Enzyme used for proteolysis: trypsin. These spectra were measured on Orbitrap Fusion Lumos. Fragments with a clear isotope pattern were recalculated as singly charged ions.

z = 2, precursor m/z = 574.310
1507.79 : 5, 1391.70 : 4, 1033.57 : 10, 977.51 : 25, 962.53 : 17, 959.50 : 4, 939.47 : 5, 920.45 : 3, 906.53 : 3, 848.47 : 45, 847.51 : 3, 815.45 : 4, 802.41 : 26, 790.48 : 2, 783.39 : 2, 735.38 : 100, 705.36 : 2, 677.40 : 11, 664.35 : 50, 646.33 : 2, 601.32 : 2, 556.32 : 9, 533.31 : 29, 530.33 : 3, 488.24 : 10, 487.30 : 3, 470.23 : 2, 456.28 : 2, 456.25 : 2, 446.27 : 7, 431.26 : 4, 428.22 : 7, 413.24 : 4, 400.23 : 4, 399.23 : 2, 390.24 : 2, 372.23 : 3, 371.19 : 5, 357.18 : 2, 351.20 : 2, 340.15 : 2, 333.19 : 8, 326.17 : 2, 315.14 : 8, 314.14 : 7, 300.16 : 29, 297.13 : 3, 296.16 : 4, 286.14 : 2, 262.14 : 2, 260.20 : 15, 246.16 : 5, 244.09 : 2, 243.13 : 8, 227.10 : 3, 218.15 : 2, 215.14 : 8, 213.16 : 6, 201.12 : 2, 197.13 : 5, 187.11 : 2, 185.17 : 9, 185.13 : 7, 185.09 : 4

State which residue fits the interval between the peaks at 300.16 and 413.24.
Gap of 113.08 observed, consistent with residue mass 113.08 for leucine or isoleucine (L/I).

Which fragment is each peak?
y2+: 246.16
y3+: 333.19
y4+: 446.27
y5+: 533.31
y6+: 664.35
y7+: 735.38
y8+: 848.47
y9+: 977.51
b3+: 300.16
b4+: 413.24
y6-H2O+: 646.33
y9-H2O+: 959.50
IA internal: 185.13
SL internal: 201.12
LE-CO internal: 215.14
LE internal: 243.13

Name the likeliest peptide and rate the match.
#1 GLEIAMSLSAR (near certain)